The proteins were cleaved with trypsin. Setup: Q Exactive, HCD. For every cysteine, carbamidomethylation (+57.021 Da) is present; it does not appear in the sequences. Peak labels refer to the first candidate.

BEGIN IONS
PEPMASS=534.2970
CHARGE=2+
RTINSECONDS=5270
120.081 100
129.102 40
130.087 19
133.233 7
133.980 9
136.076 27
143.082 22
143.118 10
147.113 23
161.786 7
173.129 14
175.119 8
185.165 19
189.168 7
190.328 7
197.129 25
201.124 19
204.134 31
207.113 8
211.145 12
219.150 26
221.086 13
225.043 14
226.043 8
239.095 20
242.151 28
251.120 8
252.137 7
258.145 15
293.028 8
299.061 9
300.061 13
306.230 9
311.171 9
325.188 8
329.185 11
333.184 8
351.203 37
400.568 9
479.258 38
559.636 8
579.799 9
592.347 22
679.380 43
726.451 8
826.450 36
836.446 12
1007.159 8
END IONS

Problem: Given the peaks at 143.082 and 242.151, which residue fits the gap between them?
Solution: The spacing comes out at 99.069. That corresponds to valine (V), residue mass 99.068.

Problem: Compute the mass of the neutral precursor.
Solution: It comes to 1066.579 Da, via (m/z − 1.00728) × 2.

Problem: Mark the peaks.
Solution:
120.081,immonium F
679.380,y7
129.102,y1-18
479.258,y5
351.203,y3
826.450,y8
204.134,y2
242.151,b3
147.113,y1
143.082,b2
592.347,y6
201.124,internal SI
130.087,y1-17
258.145,internal SIG
173.129,internal SI-28
329.185,internal SIGA

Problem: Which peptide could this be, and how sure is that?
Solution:
1. AAVFSIGAFGK (99%)

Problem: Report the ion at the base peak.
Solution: Peak m/z 120.081 -> immonium F: the immonium ion of phenylalanine.

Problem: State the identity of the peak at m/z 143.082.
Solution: The peak at m/z 143.082 is the ion b2, which here means the first 2 residues (AA), charge 1+.